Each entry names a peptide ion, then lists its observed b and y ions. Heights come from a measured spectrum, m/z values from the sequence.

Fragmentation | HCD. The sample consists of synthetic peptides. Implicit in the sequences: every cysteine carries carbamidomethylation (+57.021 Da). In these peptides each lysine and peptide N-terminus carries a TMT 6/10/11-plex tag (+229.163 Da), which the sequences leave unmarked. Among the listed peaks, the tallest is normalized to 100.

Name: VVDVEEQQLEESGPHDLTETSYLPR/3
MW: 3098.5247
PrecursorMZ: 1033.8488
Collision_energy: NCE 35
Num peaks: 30
175.119 48 y(1)
272.172 45 y(2)
329.239 46 b(1)
385.256 16 y(3)
428.307 22 b(2)
543.334 92 b(3)
635.351 26 y(5)
642.402 63 b(4)
666.333 17 y(11)^2
736.399 42 y(6)
771.445 100 b(5)
786.886 11 y(14)^2
865.441 22 y(7)
900.488 76 b(6)
966.489 50 y(8)
972.471 7 y(17)^2
1010.987 17 b(16)^2
1028.546 79 b(7)
1079.573 73 y(9)
1156.605 46 b(8)
1194.600 69 y(10)
1269.689 15 b(9)
1331.659 18 y(11)
1398.731 14 b(10)
1428.712 29 y(12)
1485.733 23 y(13)
1527.774 14 b(11)
1572.765 19 y(14)
1701.808 17 y(15)
1830.850 12 y(16)

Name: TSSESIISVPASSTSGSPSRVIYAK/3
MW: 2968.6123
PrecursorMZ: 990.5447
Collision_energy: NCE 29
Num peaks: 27
331.218 18 b(1)
376.276 19 y(1)
418.250 14 b(2)
447.313 9 y(2)
505.282 8 b(3)
581.861 6 y(8)^2
610.376 14 y(3)
634.325 25 b(4)
653.888 4 y(10)^2
721.357 33 b(5)
723.460 8 y(4)
822.529 7 y(5)
834.441 52 b(6)
919.004 100 y(16)^2
947.525 37 b(7)
968.539 14 y(17)^2
1012.055 28 y(18)^2
1034.557 32 b(8)
1068.597 27 y(19)^2
1125.139 10 y(20)^2
1133.625 23 b(9)
1168.655 15 y(21)^2
1233.176 8 y(22)^2
1276.692 7 y(23)^2
1297.679 6 b(24)^2
1320.208 10 y(24)^2
1837.002 31 y(16)

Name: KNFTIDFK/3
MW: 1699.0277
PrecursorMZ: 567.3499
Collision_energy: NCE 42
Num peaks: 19
294.218 13 b(1)^2
351.239 38 b(2)^2
376.276 55 y(1)
424.773 38 b(3)^2
475.297 46 b(4)^2
523.344 100 y(2)
531.839 8 b(5)^2
587.428 8 b(1)
589.353 66 b(6)^2
638.371 38 y(3)
662.887 3 b(7)^2
701.471 7 b(2)
751.455 22 y(4)
848.539 5 b(3)
852.503 13 y(5)
949.587 5 b(4)
999.571 5 y(6)
1113.614 6 y(7)
1177.698 10 b(6)

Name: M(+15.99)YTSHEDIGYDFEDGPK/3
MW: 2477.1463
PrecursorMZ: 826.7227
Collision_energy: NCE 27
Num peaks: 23
376.276 15 y(1)
433.207 11 b(5)^2
473.328 27 y(2)
497.729 16 b(6)^2
530.350 64 y(3)
555.242 100 b(7)^2
611.784 30 b(8)^2
640.295 58 b(9)^2
645.377 33 y(4)
685.346 5 y(10)^2
721.827 13 b(10)^2
728.349 7 b(4)
774.419 27 y(5)
779.340 49 b(11)^2
852.874 11 b(12)^2
865.408 5 b(5)
917.396 14 b(13)^2
921.488 21 y(6)
974.909 16 b(14)^2
994.450 5 b(6)
1036.515 20 y(7)
1199.578 6 y(8)
1256.600 19 y(9)

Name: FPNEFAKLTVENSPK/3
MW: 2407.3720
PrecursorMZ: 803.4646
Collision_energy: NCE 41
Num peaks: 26
376.276 32 y(1)
377.239 96 b(1)
473.328 100 y(2)
560.361 23 y(3)
588.334 6 b(3)
646.874 19 b(7)^2
674.403 18 y(4)
703.416 9 b(8)^2
717.377 15 b(4)
737.456 3 y(9)^2
753.940 8 b(9)^2
772.974 3 y(10)^2
803.446 32 y(5)
846.508 4 y(11)^2
864.445 7 b(5)
867.995 3 b(11)^2
902.514 9 y(6)
911.030 2 y(12)^2
925.017 3 b(12)^2
935.482 6 b(6)
968.051 2 y(13)^2
968.533 1 b(13)^2
1003.562 11 y(7)
1016.578 8 y(14)^2
1116.646 6 y(8)
1292.740 1 b(7)

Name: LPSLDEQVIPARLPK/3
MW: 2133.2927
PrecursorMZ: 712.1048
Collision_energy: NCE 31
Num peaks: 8
343.254 100 b(1)
455.805 11 y(6)^2
473.328 11 y(2)
625.911 22 y(9)^2
690.432 44 y(10)^2
755.450 22 b(5)
896.530 100 y(14)^2
910.604 11 y(6)

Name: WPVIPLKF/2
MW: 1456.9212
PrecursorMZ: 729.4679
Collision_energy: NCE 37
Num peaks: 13
367.244 3 y(4)^2
416.250 86 b(1)
513.302 4 b(2)
523.344 15 y(2)
612.371 20 b(3)
636.428 3 y(3)
646.928 5 b(7)^2
725.455 23 b(4)
733.481 100 y(4)
846.565 14 y(5)
935.592 2 b(6)
945.633 4 y(6)
1042.686 55 y(7)

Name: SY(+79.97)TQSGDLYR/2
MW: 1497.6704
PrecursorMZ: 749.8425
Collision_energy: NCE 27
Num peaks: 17
175.119 42 y(1)
317.202 8 b(1)
338.182 10 y(2)
451.266 100 y(3)
560.232 6 b(2)
566.293 3 y(4)
623.315 7 y(5)
661.280 4 b(3)
789.338 12 b(4)
838.405 3 y(7)
876.370 3 b(5)
933.392 2 b(6)
939.453 3 y(8)
1048.419 48 b(7)
1161.503 9 b(8)
1182.483 2 y(9)
1324.566 9 b(9)

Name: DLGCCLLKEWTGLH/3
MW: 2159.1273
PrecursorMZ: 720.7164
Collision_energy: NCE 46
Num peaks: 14
156.077 100 y(1)
269.161 5 y(2)
326.182 4 y(3)
345.197 26 b(1)
427.230 2 y(4)
458.281 8 b(2)
515.303 12 b(3)
675.333 9 b(4)
709.899 9 b(8)^2
774.420 11 b(9)^2
835.364 11 b(5)
867.460 2 b(10)^2
948.448 8 b(6)
1061.532 5 b(7)

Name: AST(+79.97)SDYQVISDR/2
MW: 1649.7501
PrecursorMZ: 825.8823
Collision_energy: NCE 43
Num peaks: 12
175.119 100 y(1)
290.146 7 y(2)
301.207 38 b(1)
377.178 14 y(3)
388.239 18 b(2)
490.262 10 y(4)
589.330 9 y(5)
717.389 5 y(6)
771.312 6 b(5)
880.452 48 y(7)
995.479 5 y(8)
1082.511 8 y(9)